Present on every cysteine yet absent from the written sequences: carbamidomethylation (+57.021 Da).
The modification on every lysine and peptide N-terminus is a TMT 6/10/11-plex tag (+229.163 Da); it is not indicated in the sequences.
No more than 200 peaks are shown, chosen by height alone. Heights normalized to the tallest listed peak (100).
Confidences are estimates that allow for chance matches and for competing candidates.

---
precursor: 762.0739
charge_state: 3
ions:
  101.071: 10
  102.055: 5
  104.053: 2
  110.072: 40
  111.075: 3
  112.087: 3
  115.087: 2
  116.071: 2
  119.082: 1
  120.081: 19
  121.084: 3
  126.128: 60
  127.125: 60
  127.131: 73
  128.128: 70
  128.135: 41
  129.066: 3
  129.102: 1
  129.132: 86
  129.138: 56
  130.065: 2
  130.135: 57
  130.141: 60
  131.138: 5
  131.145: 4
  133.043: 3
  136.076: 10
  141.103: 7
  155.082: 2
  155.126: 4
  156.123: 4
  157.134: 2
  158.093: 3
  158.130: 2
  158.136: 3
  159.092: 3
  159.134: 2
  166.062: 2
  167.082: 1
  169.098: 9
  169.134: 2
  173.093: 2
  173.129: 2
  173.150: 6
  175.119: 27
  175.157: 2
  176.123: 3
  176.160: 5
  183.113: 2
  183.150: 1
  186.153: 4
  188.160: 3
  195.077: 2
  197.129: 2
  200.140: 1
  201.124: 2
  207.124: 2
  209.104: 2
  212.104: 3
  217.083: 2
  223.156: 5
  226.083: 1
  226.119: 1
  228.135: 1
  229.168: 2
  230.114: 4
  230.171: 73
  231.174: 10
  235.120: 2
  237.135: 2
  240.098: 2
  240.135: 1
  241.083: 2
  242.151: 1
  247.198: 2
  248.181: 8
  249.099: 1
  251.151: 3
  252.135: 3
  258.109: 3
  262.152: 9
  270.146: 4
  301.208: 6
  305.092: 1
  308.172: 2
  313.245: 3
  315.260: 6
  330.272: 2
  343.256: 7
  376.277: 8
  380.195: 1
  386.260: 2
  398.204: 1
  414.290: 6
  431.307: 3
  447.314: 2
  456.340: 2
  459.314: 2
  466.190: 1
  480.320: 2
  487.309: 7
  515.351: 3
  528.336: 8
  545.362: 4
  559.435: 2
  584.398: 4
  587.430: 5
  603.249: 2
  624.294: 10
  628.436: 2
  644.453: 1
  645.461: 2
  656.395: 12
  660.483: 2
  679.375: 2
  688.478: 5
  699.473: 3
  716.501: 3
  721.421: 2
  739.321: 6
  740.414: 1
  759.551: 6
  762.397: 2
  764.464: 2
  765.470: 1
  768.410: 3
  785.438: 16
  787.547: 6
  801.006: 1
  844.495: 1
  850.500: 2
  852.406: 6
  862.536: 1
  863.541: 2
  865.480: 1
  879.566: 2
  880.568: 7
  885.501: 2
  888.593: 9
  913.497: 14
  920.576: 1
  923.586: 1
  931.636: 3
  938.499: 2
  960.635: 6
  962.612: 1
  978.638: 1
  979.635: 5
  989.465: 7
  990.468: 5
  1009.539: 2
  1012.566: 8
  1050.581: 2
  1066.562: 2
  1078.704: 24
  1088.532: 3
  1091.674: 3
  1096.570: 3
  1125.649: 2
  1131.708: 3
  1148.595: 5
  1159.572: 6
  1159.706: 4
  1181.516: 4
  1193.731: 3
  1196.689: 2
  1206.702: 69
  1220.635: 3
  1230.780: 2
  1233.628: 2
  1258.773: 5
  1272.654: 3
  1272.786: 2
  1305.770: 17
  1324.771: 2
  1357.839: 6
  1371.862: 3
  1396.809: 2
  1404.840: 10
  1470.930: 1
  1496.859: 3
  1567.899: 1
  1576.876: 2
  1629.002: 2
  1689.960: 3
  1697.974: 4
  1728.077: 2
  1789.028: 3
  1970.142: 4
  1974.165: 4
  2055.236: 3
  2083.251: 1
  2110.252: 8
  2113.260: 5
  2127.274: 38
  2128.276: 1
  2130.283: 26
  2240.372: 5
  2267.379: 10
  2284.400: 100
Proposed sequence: ALNQEQVIAVHIDNGFMR - 99%
Mods: only the fixed ones
Molecular formula: C97[13C]4H163N28[15N]O29S
Monoisotopic mass: 2283.1997 Da
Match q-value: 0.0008
Protein match: GMP synthase [glutamine-hydrolyzing] (GMPS, P49915)
Protein's organism: Homo sapiens
Order not fixed by the main ion series: N14-M17
Peaks accounted for:
reporter: 129.13
whole tag: 230.17
reporter: 127.13
reporter: 128.13
reporter: 126.13
reporter: 130.14
reporter: 127.13
reporter: 130.14
reporter: 129.14
reporter: 128.14
imm(H): 110.07
y(1): 175.12
imm(F): 120.08
b(5): 785.44
b(6): 913.50
b(4): 656.40
y(5): 624.29
imm(Q): 101.07
whole tag isotope: 231.17
b(3): 528.34
b(7): 1012.57
y(8): 989.47
y(7): 852.41
y(10): 1159.57
b(2): 414.29
b(1): 301.21
y(6): 739.32
imm(E): 102.06
reporter: 131.14
y(8) isotope: 990.47
reporter: 131.15
imm(R-NH3): 112.09
y(1)-NH3: 158.09
y(1) isotope: 176.12
y(11): 1272.65
imm(H) isotope: 111.08
b(5)-NH3: 768.41
y(9): 1088.53
imm(F) isotope: 121.08
a(6): 885.50
imm(M): 104.05
internal AVH: 308.17
b(8): 1125.65
b(9): 1196.69

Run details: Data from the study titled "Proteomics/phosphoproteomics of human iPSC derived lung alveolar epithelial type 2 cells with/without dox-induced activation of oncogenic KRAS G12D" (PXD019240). Biological source: Homo sapiens. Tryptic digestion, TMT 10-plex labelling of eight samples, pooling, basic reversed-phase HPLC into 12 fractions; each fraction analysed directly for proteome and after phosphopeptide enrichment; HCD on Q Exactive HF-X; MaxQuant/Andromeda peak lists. Sample details: strain: iPSC line with NKX2-1 GFP and SFTPC tdTomato reporters; material: iPSC-derived alveolar epithelial type 2 cells; genotype: doxycycline-inducible KRAS G12D in AAVS1; extract: whole proteome; tmt mix: doxycycline vs vehicle. Proteins were cut into peptides with trypsin. Acquisition was done on Q Exactive HF-X. Charge deconvolution was applied to those fragments whose charge was readable.